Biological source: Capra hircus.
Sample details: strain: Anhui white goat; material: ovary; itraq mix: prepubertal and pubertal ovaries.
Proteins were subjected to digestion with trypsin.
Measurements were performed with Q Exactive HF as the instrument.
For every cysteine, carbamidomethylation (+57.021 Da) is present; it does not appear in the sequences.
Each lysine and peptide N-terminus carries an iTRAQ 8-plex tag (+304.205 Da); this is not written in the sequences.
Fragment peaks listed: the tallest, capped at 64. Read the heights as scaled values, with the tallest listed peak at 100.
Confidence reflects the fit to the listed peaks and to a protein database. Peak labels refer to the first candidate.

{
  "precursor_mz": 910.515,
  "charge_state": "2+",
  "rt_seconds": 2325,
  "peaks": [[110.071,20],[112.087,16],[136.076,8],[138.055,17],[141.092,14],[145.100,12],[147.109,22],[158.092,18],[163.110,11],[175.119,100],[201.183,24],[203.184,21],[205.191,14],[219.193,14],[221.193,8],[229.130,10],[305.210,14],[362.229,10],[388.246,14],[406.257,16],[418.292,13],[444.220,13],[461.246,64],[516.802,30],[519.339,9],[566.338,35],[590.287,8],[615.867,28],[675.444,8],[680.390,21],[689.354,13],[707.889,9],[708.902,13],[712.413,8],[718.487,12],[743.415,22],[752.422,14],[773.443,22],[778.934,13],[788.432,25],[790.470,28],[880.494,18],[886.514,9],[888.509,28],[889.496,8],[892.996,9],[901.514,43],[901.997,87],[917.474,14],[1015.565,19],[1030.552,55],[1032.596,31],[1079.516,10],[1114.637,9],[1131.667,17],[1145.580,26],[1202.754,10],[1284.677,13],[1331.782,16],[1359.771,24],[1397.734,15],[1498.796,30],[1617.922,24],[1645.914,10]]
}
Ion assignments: 112.087 immonium R-NH3; 158.092 y1-NH3; 175.119 y1; 229.130 y2-NH3; 305.210 whole tag; 406.257 b1; 444.220 y5-NH3; 461.246 y5; 519.339 b2; 566.338 b7^2; 590.287 y6; 615.867 b8^2; 675.444 b3; 680.390 b9^2; 689.354 y7; 707.889 y13^2; 708.902 b10^2; 743.415 b11-H2O^2; 752.422 b11^2; 773.443 b4-NH3; 778.934 b12-H2O^2; 788.432 y8; 790.470 b4; 886.514 b5-NH3; 901.514 precursor-H2O^2; 901.997 precursor-NH3^2; 917.474 y9; 1015.565 b6-NH3; 1030.552 y10; 1032.596 b6; 1114.637 b7-NH3; 1131.667 b7; 1145.580 y11; 1331.782 a9; 1359.771 b9; 1397.734 y13-NH3; 1645.914 b13
Proposed peptides: {"TIRDLEVVEGSAAR": 0.99}
Modifications: only the fixed ones
Theoretical neutral mass: 1819.0106 Da
Explained intensity: 68%